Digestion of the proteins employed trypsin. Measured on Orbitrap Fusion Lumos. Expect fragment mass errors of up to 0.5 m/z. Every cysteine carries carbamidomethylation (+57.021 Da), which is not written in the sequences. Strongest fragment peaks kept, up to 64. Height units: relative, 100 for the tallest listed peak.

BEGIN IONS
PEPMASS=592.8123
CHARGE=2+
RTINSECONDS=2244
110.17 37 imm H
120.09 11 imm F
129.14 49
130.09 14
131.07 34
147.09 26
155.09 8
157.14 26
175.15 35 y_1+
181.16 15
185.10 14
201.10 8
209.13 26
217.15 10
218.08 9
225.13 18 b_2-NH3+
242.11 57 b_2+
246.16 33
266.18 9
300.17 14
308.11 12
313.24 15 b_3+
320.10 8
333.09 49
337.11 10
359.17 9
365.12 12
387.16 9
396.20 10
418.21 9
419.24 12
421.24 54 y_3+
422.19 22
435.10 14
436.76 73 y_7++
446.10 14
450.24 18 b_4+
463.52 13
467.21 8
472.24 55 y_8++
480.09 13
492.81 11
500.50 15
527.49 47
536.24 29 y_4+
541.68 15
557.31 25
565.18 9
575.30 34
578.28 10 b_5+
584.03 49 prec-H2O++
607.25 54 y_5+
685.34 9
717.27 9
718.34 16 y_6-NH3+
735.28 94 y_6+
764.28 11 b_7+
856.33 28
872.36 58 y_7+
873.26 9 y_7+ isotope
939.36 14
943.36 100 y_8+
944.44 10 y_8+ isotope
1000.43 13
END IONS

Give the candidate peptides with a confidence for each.
LQAHQADFVR (confident, 99%)

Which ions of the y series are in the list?
y1, y3, y4, y5, y6, y7 and y8.